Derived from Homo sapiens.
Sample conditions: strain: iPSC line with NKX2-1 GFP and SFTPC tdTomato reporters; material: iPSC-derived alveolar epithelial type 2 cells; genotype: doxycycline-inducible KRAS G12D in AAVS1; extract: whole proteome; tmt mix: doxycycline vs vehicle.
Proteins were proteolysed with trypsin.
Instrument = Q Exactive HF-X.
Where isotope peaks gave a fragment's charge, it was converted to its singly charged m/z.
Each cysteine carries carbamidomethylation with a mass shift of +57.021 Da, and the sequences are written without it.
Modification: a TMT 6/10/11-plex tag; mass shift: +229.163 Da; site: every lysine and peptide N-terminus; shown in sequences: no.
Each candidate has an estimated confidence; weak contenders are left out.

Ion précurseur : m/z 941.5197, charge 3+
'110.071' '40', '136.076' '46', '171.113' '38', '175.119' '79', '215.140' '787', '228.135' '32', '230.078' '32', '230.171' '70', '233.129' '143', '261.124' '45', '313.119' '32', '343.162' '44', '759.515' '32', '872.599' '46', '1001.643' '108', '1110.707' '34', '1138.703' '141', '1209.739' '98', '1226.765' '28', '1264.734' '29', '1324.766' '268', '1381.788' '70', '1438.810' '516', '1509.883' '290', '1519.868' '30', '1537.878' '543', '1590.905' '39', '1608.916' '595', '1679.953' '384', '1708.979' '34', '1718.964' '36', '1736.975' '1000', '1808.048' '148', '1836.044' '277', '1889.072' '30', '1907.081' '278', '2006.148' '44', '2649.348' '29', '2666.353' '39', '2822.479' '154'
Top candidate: TKAIEHADGGVAAGVAVLDNPYPV [very high]
Elemental formula: C121[13C]8H206N30[15N]2O38; Monoisotopic mass: 2821.5380 Da; Matched intensity: 94%; Cleavages seen: 16 of 23; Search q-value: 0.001; Protein's organism: Homo sapiens; Observed mass: 2821.537 Da; Residues the ladder does not order: T1-A3, L18-Y22, P23-V24
Fragment matches: 1736.98 b14, 215.14 y2, 1608.92 b12, 1537.88 b11, 1438.81 b10, 1679.95 b13, 1509.88 a11, 1907.08 b16, 1836.04 b15, 1324.77 b8, 1808.05 a15, 233.13 internal-PY-CO, 1138.70 b6, 1001.64 b5, 1209.74 b7, 230.17 intact tag, 1381.79 b9, 136.08 imm(Y), 872.60 b4, 261.12 internal-PY, 343.16 internal-LDN, 2006.15 b17, 110.07 imm(H), 1590.91 b12-H2O, 171.11 internal-VA, 1718.96 b14-H2O, 1110.71 a6, 1708.98 a14, 230.08 internal-DN, 228.14 internal-GVA, 759.52 b3, 1889.07 b16-H2O, 1519.87 b11-H2O